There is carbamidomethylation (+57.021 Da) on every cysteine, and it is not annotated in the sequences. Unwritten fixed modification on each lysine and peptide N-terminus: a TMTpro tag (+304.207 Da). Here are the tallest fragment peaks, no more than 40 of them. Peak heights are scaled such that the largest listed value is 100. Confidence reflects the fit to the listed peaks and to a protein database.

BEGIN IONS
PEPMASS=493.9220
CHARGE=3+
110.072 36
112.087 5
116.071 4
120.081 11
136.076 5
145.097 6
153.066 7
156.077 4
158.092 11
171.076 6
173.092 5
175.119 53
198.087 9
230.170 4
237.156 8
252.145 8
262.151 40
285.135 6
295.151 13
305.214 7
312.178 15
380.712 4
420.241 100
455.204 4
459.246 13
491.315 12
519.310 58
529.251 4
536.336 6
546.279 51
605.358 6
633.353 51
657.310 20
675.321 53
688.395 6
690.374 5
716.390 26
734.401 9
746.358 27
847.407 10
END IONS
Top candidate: DVNTAESFHR (confident, 99%)
Chemical formula: C57[13C]7H99N17[15N]2O21
Precursor mass error: +0.2 ppm
Explained intensity: 83%
Bonds covered: 9 of 9
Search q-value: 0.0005
Source protein: Spectrin beta chain, erythrocytic-like (LOC103067093, A0A9F2WA83)
Position in protein: 1552-1561
Species: Python bivittatus
Stretches of unproven order: none
Explained peaks: 110.07 = Imm-H | 112.09 = Imm-R-NH3 | 120.08 = Imm-F | 145.10 = int TA-CO | 158.09 = y1-NH3 | 173.09 = int TA | 175.12 = y1 | 285.14 = int FH | 295.15 = y2-NH3 | 305.21 = cleaved tag | 312.18 = y2 | 420.24 = b1 | 459.25 = y3 | 491.32 = a2 | 519.31 = b2 | 529.25 = y4-NH3 | 546.28 = y4 | 605.36 = a3 | 633.35 = b3 | 657.31 = y5-H2O | 675.32 = y5 | 716.39 = b4-H2O | 734.40 = b4 | 746.36 = y6 | 847.41 = y7

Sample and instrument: The sample analysed here came from Python bivittatus. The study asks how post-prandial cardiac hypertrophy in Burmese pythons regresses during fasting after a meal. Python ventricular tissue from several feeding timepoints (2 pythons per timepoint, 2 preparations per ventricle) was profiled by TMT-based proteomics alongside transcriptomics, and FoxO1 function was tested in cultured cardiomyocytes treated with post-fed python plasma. Recorded for this sample: material: heart ventricle tissue; mixed: pooled feeding timepoints (TMT multiplex). enzyme=trypsin. Spectrometer: Q Exactive HF-X. The software merged each recognised isotope cluster into one peak at charge 1.